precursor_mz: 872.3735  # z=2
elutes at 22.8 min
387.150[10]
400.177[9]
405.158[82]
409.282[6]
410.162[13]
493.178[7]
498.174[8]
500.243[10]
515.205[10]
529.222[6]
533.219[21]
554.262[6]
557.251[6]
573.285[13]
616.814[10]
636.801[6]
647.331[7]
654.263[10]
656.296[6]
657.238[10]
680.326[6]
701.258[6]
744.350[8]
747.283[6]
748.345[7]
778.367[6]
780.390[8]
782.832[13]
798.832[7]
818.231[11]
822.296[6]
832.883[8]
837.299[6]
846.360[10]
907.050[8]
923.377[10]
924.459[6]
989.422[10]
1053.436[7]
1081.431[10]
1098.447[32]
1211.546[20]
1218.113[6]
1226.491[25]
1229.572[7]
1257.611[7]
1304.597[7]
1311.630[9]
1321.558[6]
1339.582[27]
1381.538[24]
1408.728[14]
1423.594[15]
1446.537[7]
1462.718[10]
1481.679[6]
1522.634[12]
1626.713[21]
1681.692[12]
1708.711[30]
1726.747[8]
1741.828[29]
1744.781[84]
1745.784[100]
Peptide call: NGGETSEM(ox)YLIQPSDS
Posterior probability: 0.85
Also possible: something else, 0.15
Formula: C71H110N18O31S
Calculated monoisotopic mass: 1742.7305 Da
Bond coverage: 4 of 15
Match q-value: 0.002
Observed mass: 1742.732 Da
Peptide ends: one end was not made by the enzyme
Marked peaks:
387.150[10] y4-H2O+
400.177[9] unknown
405.158[82] y4+
409.282[6] unknown
410.162[13] unknown
493.178[7] unknown
498.174[8] unknown
500.243[10] unknown
515.205[10] y5-H2O+
529.222[6] unknown
533.219[21] y5+
554.262[6] unknown
557.251[6] unknown
573.285[13] unknown
616.814[10] unknown
636.801[6] unknown
647.331[7] unknown
654.263[10] unknown
656.296[6] unknown
657.238[10] b7-H2O+
680.326[6] unknown
701.258[6] unknown
744.350[8] unknown
747.283[6] unknown
748.345[7] unknown
778.367[6] unknown
780.390[8] unknown
782.832[13] unknown
798.832[7] unknown
818.231[11] unknown
822.296[6] b8+
832.883[8] unknown
837.299[6] unknown
846.360[10] unknown
907.050[8] unknown
923.377[10] unknown
924.459[6] unknown
989.422[10] unknown
1053.436[7] unknown
1081.431[10] b10-NH3+
1098.447[32] b10+
1211.546[20] b11+
1218.113[6] unknown
1226.491[25] unknown
1229.572[7] unknown
1257.611[7] unknown
1304.597[7] unknown
1311.630[9] unknown
1321.558[6] b12-H2O+
1339.582[27] b12+
1381.538[24] unknown
1408.728[14] unknown
1423.594[15] unknown
1446.537[7] unknown
1462.718[10] unknown
1481.679[6] unknown
1522.634[12] unknown
1626.713[21] unknown
1681.692[12] unknown
1708.711[30] unknown
1726.747[8] unknown
1741.828[29] unknown
1744.781[84] unknown
1745.784[100] unknown

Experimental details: Sampled organism(s): Sus scrofa domesticus. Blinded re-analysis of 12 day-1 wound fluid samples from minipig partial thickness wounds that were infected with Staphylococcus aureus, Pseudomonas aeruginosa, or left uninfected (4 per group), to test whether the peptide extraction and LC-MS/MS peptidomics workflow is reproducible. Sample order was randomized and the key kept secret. Conditions of this sample: material: wound fluid from dressing; time: 24 hours post infection (day 1); extract: endogenous peptides (30 kDa filtrate). Digestion: trypsin. Instrument = timsTOF HT.